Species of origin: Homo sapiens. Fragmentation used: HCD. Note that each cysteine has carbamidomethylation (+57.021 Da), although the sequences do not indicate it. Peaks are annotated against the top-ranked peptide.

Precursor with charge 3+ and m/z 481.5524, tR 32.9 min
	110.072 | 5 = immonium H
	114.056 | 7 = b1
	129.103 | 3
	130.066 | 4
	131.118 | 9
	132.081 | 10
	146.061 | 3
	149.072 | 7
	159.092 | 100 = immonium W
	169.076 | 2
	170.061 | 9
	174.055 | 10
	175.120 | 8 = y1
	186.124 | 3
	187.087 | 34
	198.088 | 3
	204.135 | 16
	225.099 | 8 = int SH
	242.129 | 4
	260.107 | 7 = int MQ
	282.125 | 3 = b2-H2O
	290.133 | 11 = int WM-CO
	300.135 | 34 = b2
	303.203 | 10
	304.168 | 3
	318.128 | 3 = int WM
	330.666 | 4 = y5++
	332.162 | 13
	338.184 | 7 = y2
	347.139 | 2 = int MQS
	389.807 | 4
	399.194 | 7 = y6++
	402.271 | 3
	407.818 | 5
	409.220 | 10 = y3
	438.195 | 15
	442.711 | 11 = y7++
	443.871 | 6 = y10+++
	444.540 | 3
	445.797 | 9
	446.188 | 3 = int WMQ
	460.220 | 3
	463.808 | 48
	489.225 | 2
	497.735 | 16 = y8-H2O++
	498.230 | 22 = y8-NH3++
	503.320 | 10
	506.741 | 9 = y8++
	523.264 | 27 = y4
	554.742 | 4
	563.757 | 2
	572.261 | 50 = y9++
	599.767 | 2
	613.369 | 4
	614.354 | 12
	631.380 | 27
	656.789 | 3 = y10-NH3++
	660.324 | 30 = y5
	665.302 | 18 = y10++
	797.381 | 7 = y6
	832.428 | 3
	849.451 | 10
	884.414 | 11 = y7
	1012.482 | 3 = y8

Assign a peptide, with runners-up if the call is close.
[Acetyl]-AWMQSHHNAYR (very high)